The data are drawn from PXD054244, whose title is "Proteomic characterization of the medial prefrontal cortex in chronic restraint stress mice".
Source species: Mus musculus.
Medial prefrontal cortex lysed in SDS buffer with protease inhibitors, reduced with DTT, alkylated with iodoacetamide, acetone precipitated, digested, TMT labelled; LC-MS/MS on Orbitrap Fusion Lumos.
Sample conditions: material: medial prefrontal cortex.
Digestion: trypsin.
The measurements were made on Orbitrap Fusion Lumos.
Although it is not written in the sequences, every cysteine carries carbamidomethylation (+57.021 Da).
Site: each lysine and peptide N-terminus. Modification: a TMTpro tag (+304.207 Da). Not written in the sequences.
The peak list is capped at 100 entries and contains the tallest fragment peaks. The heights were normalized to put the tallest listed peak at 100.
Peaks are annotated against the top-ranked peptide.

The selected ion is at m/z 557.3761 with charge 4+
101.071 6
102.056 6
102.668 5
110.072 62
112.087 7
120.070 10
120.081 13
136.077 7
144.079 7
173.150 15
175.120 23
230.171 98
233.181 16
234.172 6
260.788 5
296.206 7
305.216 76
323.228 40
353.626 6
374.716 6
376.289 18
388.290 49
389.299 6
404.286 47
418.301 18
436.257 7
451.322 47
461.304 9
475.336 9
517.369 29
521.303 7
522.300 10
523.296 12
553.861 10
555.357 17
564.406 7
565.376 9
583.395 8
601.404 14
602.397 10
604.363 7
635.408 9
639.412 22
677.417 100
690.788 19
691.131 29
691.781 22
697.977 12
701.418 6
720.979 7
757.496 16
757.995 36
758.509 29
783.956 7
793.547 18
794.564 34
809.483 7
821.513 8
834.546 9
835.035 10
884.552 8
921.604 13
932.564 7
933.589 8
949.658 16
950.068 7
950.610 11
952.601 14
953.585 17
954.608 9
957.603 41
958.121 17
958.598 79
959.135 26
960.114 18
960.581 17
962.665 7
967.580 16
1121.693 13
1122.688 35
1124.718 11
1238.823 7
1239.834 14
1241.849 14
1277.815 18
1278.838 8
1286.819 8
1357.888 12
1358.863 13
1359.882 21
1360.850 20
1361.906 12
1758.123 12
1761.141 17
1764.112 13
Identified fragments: 102.056 immonium E, 305.216 whole tag, 376.289 a1, 404.286 b1, 451.322 y1, 475.336 b3^2+, 517.369 b2, 555.357 y4^2+, 639.412 y6^2+, 677.417 y3, 949.658 b3, 1277.815 y6, 1758.123 b8-18
Putative peptide: VLKPAKPEK - secure
Theoretical neutral mass: 2225.4618 Da; Error: +6.1 ppm; Backbone bonds with an ion: 6 of 8; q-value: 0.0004; Protein's organism: Mus musculus; Neutral mass: 2225.475 Da; Stretches of unproven order: P4-A5, P7-E8